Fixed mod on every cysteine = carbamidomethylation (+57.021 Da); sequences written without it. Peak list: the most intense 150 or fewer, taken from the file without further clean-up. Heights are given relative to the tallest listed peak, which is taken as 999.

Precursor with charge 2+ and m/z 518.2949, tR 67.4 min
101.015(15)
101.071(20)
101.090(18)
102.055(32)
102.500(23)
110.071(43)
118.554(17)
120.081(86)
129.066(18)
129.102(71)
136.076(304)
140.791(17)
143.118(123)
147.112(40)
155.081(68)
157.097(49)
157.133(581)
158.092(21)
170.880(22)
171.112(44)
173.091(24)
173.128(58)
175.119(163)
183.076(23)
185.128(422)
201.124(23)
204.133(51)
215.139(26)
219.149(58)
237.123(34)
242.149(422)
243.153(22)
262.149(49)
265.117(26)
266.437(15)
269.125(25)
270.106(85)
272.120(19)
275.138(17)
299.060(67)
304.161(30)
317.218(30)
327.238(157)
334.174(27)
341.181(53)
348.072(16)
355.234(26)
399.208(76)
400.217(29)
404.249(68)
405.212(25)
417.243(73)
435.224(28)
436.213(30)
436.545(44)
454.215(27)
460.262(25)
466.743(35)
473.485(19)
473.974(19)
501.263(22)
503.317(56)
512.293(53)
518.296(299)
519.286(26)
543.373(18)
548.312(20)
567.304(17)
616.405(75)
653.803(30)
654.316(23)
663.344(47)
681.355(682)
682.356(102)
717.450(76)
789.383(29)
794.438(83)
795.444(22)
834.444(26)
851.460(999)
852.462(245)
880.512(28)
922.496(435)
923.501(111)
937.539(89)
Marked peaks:
101.07,internal-AG-CO
102.06,E immonium
129.07,internal-AG
136.08,Y immonium
143.12,internal-GL-CO
157.13,a2
158.09,y1-NH3
171.11,internal-GL
175.12,y1
185.13,b2
215.14,internal-TL
237.12,internal-YT-CO
242.15,b3
243.15,b3 13C
265.12,internal-YT
304.16,y2
327.24,a4
334.17,internal-GLY
341.18,y5 2+
355.23,b4
400.22,y3-NH3
405.21,internal-AGLY
417.24,y3
435.22,internal-GLYT
501.26,y4-NH3
518.30,p 2+
663.34,y5-H2O
681.36,y5
682.36,y5 13C
794.44,y6
795.44,y6 13C
851.46,y7
852.46,y7 13C
922.50,y8
923.50,y8 13C
Ranking:
  LAGLYTLER (0.99)
Modified residues: none | Monoisotopic mass: 1034.5760 Da | Error: -0.8 ppm | Matched intensity: 75% | Cleavages seen: 7 of 8 | Protein match: NAD-dependent epimerase/dehydratase domain-containing protein (Mp_4g21460, A0AAF6BCB1) | Residues: 249-257 | Protein's organism: Marchantia polymorpha | Measured neutral mass: 1034.575 Da

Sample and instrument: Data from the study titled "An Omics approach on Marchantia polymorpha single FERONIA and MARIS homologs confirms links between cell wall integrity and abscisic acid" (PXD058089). Derived from Marchantia polymorpha. The sample: run type: fraction series; material: thallus with rhizoids; pooled conditions: Tak-1, Tak-2, Mpfer-1, Mpmri-1; extract: strong cation exchange fractionation; fraction: SCX fraction 8. Proteins were subjected to digestion with trypsin. Acquired on Q Exactive Plus with HCD.